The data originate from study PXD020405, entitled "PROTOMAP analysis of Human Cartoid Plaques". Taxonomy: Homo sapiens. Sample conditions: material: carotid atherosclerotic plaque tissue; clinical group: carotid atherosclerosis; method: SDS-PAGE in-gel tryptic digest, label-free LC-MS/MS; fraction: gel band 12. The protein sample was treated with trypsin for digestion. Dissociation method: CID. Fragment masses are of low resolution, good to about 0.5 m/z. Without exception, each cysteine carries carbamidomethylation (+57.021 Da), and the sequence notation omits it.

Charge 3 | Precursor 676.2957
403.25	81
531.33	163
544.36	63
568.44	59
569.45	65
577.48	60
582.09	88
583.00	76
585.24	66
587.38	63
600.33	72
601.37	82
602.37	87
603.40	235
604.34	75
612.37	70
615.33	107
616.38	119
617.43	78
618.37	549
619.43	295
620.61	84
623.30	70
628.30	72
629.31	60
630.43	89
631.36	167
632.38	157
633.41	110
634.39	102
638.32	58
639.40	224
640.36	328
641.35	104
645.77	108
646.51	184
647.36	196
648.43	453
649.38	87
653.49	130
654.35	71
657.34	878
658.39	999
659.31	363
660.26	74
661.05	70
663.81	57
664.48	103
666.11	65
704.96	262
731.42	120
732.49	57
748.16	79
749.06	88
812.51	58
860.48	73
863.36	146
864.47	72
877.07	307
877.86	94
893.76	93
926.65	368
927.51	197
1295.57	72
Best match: (+27.99)-NPCHNGGLCEEISQEVR (prob. 70%) or something unlisted (prob. 30%)
What each peak is:
403.25	81 = y3+
531.33	163 = y4+
544.36	63 = ?
568.44	59 = ?
569.45	65 = ?
577.48	60 = ?
582.09	88 = ?
583.00	76 = ?
585.24	66 = ?
587.38	63 = ?
600.33	72 = y5-H2O+
601.37	82 = y5-NH3+
602.37	87 = ?
603.40	235 = ?
604.34	75 = ?
612.37	70 = ?
615.33	107 = ?
616.38	119 = ?
617.43	78 = ?
618.37	549 = y5+
619.43	295 = y5+ iso1
620.61	84 = ?
623.30	70 = ?
628.30	72 = ?
629.31	60 = ?
630.43	89 = ?
631.36	167 = ?
632.38	157 = ?
633.41	110 = ?
634.39	102 = ?
638.32	58 = ?
639.40	224 = ?
640.36	328 = ?
641.35	104 = ?
645.77	108 = ?
646.51	184 = ?
647.36	196 = ?
648.43	453 = b11++
649.38	87 = ?
653.49	130 = ?
654.35	71 = ?
657.34	878 = ?
658.39	999 = ?
659.31	363 = ?
660.26	74 = ?
661.05	70 = ?
663.81	57 = ?
664.48	103 = ?
666.11	65 = ?
704.96	262 = ?
731.42	120 = y6+
732.49	57 = y6+ iso1
748.16	79 = ?
749.06	88 = b13++
812.51	58 = ?
860.48	73 = y7+
863.36	146 = ?
864.47	72 = ?
877.07	307 = b15++
877.86	94 = ?
893.76	93 = ?
926.65	368 = b16++
927.51	197 = ?
1295.57	72 = ?